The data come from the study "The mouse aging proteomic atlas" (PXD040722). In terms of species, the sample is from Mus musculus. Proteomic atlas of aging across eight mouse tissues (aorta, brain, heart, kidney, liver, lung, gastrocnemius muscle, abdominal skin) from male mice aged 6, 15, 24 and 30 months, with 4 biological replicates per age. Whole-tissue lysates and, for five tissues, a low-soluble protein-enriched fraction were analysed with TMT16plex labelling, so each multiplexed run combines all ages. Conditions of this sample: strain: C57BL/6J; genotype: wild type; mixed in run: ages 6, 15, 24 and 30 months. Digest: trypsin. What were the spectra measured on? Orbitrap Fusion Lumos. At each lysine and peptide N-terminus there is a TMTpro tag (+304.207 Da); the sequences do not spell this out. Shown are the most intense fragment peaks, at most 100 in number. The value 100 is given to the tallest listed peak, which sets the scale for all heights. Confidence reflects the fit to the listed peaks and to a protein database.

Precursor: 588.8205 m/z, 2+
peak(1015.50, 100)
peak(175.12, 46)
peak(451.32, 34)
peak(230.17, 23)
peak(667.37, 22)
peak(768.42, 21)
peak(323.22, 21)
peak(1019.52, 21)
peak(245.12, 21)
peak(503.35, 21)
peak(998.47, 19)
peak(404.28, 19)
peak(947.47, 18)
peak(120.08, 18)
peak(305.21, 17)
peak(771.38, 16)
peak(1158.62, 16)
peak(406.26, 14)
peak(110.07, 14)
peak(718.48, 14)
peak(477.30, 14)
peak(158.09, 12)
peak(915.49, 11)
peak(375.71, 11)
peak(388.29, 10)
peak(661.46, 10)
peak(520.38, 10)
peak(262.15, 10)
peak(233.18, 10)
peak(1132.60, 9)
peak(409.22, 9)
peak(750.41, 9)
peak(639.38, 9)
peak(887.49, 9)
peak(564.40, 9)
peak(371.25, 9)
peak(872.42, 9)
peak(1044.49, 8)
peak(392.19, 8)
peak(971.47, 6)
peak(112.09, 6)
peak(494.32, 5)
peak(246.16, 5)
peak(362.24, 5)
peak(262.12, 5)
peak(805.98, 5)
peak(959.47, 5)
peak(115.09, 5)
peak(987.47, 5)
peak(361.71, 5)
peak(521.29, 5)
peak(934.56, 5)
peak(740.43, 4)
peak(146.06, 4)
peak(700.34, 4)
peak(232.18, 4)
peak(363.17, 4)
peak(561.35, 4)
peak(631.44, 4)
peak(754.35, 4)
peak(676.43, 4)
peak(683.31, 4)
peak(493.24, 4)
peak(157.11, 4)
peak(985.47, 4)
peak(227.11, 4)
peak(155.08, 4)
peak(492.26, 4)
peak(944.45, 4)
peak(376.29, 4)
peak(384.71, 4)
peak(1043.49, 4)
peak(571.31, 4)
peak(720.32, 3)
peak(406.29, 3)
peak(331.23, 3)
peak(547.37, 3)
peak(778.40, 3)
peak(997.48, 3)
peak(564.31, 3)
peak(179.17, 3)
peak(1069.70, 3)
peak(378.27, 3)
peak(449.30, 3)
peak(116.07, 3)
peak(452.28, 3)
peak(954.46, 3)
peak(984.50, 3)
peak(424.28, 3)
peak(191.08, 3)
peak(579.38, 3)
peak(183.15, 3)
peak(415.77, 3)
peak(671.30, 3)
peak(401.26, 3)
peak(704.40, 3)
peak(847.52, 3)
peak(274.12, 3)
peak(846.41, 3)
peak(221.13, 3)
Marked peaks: imm(R-NH3) = 112.09 | imm(F) = 120.08 | y1-H2O = 157.11 | y1-NH3 = 158.09 | y1 = 175.12 | y2-NH3 = 245.12 | y2 = 262.15 | intact tag = 305.21 | int AW[Trp->Kynurenin]T = 363.17 | a1 = 378.27 | y3-NH3 = 392.19 | b1 = 406.26 | y3 = 409.22 | a2 = 449.30 | b2 = 477.30 | y4-H2O = 492.26 | y4-NH3 = 493.24 | a3 = 639.38 | b3 = 667.37 | y5-NH3 = 683.31 | y5 = 700.34 | a4 = 740.43 | b4-H2O = 750.41 | y6-NH3 = 754.35 | b4 = 768.42 | y6 = 771.38 | a5 = 887.49 | b5 = 915.49 | b6-H2O = 984.50
Candidates: {"TAW[Trp->Kynurenin]TFSR": 0.90}
Mods: oxidation to kynurenine on W3
Chemical formula: C47[13C]7H82N12[15N]2O15
Mass error: +0.4 ppm
Explained intensity: 34%
From protein: Lactoylglutathione lyase (Glo1, Q9CPU0)
Species: Mus musculus
Precursor neutral mass: 1175.626 Da